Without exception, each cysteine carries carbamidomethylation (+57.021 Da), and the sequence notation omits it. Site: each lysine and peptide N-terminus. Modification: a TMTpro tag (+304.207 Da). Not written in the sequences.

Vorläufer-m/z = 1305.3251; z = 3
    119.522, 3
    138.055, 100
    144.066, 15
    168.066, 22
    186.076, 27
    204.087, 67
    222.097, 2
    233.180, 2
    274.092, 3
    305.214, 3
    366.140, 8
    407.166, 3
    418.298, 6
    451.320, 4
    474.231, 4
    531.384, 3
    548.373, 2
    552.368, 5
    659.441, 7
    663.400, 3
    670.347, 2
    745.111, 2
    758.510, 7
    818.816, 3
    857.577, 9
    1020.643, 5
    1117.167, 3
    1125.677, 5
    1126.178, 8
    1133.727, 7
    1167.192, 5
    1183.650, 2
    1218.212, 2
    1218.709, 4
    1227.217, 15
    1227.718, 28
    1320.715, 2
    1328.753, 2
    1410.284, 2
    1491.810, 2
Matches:
- LLQVVYLHSNN(HexNAc5Hex4)ITK: fairly high, 90%
Mods: an N-glycan of composition HexNAc5Hex4 on N11; Elemental formula: C155[13C]14H279N27[15N]4O72; Calculated monoisotopic mass: 3912.9474 Da; Error: +1.5 ppm; Share of listed intensity explained: 87%; Bond coverage: 9 of 13; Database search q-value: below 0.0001; Protein: Biglycan (BGN, P21810); Location: 301-314; Species: Homo sapiens; Measured neutral mass: 3912.953 Da
Matched peaks:
138.055: HexNAc fragment
144.066: HexNAc fragment
168.066: HexNAc-2H2O
186.076: HexNAc-H2O
204.087: HexNAc
305.214: intact tag
366.140: HexHexNAc
418.298: b1
451.320: y1
531.384: b2
552.368: y2
659.441: b3
758.510: b4
857.577: b5
1020.643: b6
1125.677: Y0^2
1126.178: Y0^2+i
1133.727: b7
1227.217: Y1^2
1227.718: Y1^2+i
1328.753: Y2^2

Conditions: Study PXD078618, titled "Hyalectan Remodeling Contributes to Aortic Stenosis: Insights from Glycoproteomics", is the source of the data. Sample species: Homo sapiens. Experimental condition: material: aortic valve leaflet; extract: guanidine HCl extract, glycopeptide enriched (HILIC-Z); multiplexed groups: control valve, noncalcified and calcified regions of diseased valve, pooled reference. Peptides were produced with trypsin as the protease. Mass spectrometer: Orbitrap Ascend. Fragmentation method: HCD.